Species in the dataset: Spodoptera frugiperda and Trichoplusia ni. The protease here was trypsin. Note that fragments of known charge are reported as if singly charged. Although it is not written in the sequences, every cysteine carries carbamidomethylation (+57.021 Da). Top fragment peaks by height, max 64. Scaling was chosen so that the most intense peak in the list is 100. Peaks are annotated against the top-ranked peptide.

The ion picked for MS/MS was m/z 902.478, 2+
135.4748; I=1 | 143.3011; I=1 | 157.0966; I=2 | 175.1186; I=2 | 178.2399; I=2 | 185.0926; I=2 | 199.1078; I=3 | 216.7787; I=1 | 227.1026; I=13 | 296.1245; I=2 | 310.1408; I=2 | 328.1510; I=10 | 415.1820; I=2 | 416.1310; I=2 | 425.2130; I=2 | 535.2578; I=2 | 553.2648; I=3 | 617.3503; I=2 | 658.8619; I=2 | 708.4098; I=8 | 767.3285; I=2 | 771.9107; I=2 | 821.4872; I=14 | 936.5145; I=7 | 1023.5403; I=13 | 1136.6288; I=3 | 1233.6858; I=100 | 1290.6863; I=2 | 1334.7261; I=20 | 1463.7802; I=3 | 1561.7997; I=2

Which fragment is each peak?
y11	1233.6858
y12	1334.7261
y7	821.4872
int(PE)	227.1026
y9	1023.5403
int(PET)	328.1510
y6	708.4098
y8	936.5145
int(TP)	199.1078
b6-H2O	553.2648
y10	1136.6288
y13	1463.7802
int(SPET)	415.1820
y3	425.2130
int(PET-H2O)	310.1408
y1	175.1186
y11^2	617.3503
b2	157.0966
y14-H2O^2	771.9107
y12-H2O^2	658.8619
int(SP)	185.0926

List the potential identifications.
VGSPETPLSDLGLISYR, 99%

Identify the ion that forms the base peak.
m/z 1233.6858: y11, the last 11 residues (PLSDLGLISYR), charge 1+.

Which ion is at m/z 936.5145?
The signal at m/z 936.5145 corresponds to y8, namely the last 8 residues (DLGLISYR), charge 1+.

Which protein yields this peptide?
Histone acetyltransferase (LOC118265513, A0A9R0E9U2, Spodoptera frugiperda), residues 698 to 714; the same sequence is also encoded elsewhere (other genes: 2).